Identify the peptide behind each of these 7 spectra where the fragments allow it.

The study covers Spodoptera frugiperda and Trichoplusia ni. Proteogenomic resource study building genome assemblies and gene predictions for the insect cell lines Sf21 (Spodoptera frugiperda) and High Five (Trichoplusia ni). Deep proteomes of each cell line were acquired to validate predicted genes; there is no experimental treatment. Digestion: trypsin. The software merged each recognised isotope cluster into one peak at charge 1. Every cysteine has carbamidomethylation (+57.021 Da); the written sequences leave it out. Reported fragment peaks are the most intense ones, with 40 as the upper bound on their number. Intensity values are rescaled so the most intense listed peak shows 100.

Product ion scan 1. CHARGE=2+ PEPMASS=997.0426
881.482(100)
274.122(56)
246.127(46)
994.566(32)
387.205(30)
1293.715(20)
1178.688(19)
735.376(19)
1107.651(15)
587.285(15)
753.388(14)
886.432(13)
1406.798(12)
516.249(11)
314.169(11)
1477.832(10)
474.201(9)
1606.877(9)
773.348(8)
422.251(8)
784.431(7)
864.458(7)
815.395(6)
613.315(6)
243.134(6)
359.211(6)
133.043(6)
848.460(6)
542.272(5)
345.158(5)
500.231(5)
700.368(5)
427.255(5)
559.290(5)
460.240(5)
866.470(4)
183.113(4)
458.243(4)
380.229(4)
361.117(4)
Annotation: a1+ at 133.043, int. IE at 243.134, a2+ at 246.127, b2+ at 274.122, int. IEA at 314.169, a3+ at 359.211, b3+ at 387.205, int. PPAR at 422.251, int. LIEA at 427.255, y4+ at 460.240, b4+ at 516.249, a5+ at 559.290, b5+ at 587.285, b6+ at 700.368, y7+ at 784.431, b7+ at 815.395, y8-NH3+ at 864.458, b16++ at 866.470, y8+ at 881.482, b8+ at 886.432, y9+ at 994.566, y10+ at 1107.651, y11+ at 1178.688, y12+ at 1293.715, y13+ at 1406.798, y14+ at 1477.832, y15+ at 1606.877
Peptide call: CLIEALDAILPPARPTDK (probable)
Calculated monoisotopic mass: 1992.0714 Da

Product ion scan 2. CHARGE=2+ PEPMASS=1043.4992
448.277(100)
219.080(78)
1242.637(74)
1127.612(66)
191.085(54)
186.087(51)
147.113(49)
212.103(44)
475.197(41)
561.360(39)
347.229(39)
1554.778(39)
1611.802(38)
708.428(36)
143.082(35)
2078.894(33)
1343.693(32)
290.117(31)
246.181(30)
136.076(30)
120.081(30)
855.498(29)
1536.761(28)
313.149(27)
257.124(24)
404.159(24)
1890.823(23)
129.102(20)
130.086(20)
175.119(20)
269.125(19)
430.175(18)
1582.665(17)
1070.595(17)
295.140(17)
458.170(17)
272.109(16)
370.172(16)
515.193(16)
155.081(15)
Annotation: none
Peptide call: not identified

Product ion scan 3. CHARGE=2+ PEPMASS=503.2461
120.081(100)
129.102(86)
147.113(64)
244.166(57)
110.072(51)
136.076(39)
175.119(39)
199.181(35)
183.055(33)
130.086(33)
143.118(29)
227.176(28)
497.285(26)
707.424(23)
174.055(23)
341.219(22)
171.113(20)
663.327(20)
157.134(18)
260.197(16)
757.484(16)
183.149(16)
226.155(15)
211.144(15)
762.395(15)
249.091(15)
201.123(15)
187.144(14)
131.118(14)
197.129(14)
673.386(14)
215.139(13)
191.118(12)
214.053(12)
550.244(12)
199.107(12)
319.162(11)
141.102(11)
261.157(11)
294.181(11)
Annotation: none
Peptide call: not identified

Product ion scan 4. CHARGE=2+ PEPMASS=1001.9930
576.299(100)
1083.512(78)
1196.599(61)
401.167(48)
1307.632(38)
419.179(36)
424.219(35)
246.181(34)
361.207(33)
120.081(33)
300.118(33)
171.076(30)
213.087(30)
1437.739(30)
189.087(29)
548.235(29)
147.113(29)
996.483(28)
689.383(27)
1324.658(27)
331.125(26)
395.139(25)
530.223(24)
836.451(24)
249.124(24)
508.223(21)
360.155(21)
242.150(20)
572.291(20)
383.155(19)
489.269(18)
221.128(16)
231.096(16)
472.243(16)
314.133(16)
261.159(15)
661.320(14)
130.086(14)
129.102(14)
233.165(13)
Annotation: imm. F at 120.081, y1-H2O+ at 129.102, y1-NH3+ at 130.086, y1+ at 147.113, b2-H2O+ at 171.076, b2+ at 189.087, int. TE-H2O at 213.087, int. TF-CO at 221.128, int. TE at 231.096, int. FL-CO at 233.165, int. LQ at 242.150, y2+ at 246.181, int. TF at 249.124, int. FL at 261.159, b3-H2O+ at 300.118, int. SQD at 331.125, y3+ at 361.207, int. SCF at 395.139, b4-H2O+ at 401.167, b4+ at 419.179, y4-NH3+ at 472.243, y4+ at 489.269, int. LSCF at 508.223, b5-H2O+ at 548.235, y5+ at 576.299, b6-H2O+ at 661.320, y6+ at 689.383, y7+ at 836.451, y8+ at 996.483, y9+ at 1083.512, y10+ at 1196.599, y11-NH3+ at 1307.632, y11+ at 1324.658, y12+ at 1437.739
Peptide call: STETFLQLSCFISQDVK (secure)
Calculated monoisotopic mass: 2001.9717 Da; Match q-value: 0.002; Species: Spodoptera frugiperda

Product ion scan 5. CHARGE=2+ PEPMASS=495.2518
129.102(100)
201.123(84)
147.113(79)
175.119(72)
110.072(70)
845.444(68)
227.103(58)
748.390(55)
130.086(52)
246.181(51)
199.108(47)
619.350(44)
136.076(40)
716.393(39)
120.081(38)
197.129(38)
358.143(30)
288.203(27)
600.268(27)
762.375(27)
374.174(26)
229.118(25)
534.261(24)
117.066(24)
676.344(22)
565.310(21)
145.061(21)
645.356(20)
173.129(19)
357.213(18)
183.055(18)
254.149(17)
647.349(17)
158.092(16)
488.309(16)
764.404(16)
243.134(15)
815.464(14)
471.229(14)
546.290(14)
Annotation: a2+ at 117.066, y1-H2O+ at 129.102, y1-NH3+ at 130.086, b2+ at 145.061, y1+ at 147.113, y2+ at 246.181, y3-H2O+ at 357.213, int. PEM at 358.143, int. EML at 374.174, int. PEML at 471.229, y4+ at 488.309, int. PEMLE at 600.268, y5+ at 619.350, y6+ at 748.390, y7+ at 845.444
Peptide call: GSPEMLEVK (secure)
Calculated monoisotopic mass: 988.4899 Da; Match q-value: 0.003

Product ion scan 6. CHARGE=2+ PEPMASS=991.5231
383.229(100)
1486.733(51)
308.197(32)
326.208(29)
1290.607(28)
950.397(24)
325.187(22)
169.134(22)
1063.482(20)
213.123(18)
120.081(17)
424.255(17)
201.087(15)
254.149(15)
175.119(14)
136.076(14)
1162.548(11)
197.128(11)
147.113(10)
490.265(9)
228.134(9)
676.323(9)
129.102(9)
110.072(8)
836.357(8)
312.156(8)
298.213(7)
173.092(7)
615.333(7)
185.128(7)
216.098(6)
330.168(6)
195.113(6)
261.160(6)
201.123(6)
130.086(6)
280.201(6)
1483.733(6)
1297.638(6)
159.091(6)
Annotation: none
Peptide call: no peptide assigned

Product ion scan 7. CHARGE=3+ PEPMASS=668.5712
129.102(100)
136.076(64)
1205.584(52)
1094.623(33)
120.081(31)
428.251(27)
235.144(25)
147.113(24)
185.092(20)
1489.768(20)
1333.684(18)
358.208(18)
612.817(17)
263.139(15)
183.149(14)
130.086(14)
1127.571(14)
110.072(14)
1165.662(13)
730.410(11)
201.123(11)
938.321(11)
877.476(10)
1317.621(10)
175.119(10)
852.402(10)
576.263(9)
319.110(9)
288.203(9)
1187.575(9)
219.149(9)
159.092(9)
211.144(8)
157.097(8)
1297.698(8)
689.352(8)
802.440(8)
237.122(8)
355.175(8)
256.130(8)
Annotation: none
Peptide call: no confident match